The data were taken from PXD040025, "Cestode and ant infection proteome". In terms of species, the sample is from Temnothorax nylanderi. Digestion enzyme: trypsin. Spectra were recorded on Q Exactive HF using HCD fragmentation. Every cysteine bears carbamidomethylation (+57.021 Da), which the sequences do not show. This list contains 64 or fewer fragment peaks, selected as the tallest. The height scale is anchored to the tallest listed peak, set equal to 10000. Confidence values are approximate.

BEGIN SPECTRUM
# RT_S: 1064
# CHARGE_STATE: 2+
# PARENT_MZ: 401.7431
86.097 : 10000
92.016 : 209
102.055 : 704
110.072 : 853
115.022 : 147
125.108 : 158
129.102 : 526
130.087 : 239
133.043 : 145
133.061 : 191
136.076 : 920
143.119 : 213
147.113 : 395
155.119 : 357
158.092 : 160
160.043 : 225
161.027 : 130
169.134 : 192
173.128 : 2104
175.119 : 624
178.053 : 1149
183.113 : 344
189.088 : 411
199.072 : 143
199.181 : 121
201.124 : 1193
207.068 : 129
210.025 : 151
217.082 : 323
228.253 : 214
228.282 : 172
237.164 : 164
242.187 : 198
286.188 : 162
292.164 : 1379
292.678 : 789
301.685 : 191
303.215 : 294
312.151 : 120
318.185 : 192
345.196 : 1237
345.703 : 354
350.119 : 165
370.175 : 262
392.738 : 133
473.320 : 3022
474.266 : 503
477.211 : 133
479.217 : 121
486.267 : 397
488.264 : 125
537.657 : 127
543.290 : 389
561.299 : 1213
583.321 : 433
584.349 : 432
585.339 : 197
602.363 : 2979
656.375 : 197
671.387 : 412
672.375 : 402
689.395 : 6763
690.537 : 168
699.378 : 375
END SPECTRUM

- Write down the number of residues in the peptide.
  7 residues long.

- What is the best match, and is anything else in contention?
  * LSEGIRK | probable, 90%

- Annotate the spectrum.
  147.113,y1
303.215,y2
473.320,y4
237.164,y4 2+
602.363,y5
301.685,y5 2+
689.395,y6
201.124,b2
656.375,b6
129.102,y1-H2O
130.087,y1-NH3
286.188,y2-NH3
584.349,y5-H2O
585.339,y5-NH3
292.678,y5-H2O 2+
671.387,y6-H2O
672.375,y6-NH3
183.113,b2-H2O
173.128,a2
392.738,p-H2O 2+
189.088,internal SE-CO
199.072,internal SE-H2O
217.082,internal SE
86.097,immonium L/I
102.055,immonium E

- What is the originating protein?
  Transaldolase (LOC112452466, A0A6J1PGT0, Temnothorax curvispinosus), residues 308 to 314.